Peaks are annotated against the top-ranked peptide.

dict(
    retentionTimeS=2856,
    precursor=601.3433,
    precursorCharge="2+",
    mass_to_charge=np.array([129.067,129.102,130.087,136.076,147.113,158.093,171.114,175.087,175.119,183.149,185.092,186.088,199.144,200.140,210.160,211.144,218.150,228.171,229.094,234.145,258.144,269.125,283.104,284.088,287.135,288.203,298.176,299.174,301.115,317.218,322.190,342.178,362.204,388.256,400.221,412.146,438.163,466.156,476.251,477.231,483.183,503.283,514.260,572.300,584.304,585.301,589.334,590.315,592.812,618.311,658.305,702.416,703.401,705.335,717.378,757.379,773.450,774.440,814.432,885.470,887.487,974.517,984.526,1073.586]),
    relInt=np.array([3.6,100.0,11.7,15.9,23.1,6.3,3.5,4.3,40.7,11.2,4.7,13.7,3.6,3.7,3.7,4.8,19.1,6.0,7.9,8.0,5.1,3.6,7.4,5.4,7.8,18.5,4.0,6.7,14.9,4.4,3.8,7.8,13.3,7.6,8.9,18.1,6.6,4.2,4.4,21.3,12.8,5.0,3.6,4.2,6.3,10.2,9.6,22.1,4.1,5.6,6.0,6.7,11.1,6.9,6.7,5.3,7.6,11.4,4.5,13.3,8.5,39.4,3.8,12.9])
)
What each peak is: {"147.113": "y1", "218.150": "y2", "317.218": "y3", "388.256": "y4", "503.283": "y5", "618.311": "y6", "717.378": "y7", "887.487": "y9", "974.517": "y10", "1073.586": "y11", "228.171": "b2", "814.432": "b8", "885.470": "b9", "129.102": "y1-H2O", "130.087": "y1-NH3", "200.140": "y2-H2O", "210.160": "b2-H2O", "211.144": "b2-NH3", "298.176": "b3-NH3", "258.144": "int SGL"}
Interpretation: KVSGLVDDAVAK 0.99
Mods: none | Error: +0.5 ppm | Matched intensity: 41% | Taxon: Bombyx mori | Observed mass: 1200.672 Da

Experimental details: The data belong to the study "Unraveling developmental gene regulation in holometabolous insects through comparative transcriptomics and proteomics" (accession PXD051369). The specimen is from Bombyx mori. The sample: material: whole animal; time: egg, freshly laid (white); stage: egg. The protease used was trypsin. The mass spectrometer used was Orbitrap Exploris 480, with HCD as the fragmentation method.